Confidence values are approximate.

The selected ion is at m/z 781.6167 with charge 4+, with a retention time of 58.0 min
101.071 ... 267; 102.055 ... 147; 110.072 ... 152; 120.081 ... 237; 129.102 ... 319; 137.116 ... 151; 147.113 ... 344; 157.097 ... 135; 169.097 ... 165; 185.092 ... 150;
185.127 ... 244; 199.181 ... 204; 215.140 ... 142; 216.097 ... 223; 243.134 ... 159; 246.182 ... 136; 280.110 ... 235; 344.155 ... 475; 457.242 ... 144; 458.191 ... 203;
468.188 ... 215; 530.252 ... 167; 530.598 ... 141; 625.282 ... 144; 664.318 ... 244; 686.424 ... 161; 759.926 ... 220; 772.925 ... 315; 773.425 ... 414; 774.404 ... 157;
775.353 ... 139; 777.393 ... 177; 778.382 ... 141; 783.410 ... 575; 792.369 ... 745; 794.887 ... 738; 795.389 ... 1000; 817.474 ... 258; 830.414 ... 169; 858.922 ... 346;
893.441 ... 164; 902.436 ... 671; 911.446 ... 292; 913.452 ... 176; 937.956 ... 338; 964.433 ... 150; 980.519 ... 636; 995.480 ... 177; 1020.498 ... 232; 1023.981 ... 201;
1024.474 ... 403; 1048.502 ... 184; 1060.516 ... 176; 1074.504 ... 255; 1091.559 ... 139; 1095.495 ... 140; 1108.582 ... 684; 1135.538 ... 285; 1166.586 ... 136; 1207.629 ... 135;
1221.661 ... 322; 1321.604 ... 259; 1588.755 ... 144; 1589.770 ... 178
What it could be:
  C(+57.02)FKIDQPSTGDASGAPAVWSHGYTEASGVK, almost certain, 99%
Modified residues: carbamidomethylation on C1
Share of listed intensity explained: 55%
Bonds covered: 16 of 29
Protein: PH domain leucine-rich repeat-containing protein phosphatase 1 (PHLPP1, O60346)
Location: 1156-1185
Observed mass: 3122.438 Da
Marked peaks: Q immonium = 101.071 | E immonium = 102.055 | H immonium = 110.072 | F immonium = 120.081 | y1-H2O = 129.102 | y1 = 147.113 | int. ASG = 216.097 | y2 = 246.182 | a2 = 280.110 | int. PSTGD = 458.191 | b9-H2O(2+) = 530.252 | b11(2+) = 625.282 | b5 = 664.318 | b6-NH3 = 775.353 | b6 = 792.369 | y15(2+) = 794.887 | y15(2+) 13C = 795.389 | y16(2+) = 830.414 | y17(2+) = 858.922 | y9-H2O = 893.441 | y18(2+) = 902.436 | y9 = 911.446 | y19(2+) = 937.956 | y20(2+) = 995.480 | y21(2+) = 1023.981 | y21(2+) 13C = 1024.474 | y10 = 1048.502 | y22(2+) = 1074.504 | y11 = 1135.538 | y12 = 1321.604 | y15 = 1588.755 | y15 13C = 1589.770

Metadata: Sample organism: Homo sapiens. The protease used was trypsin. The experiment used HCD for fragmentation.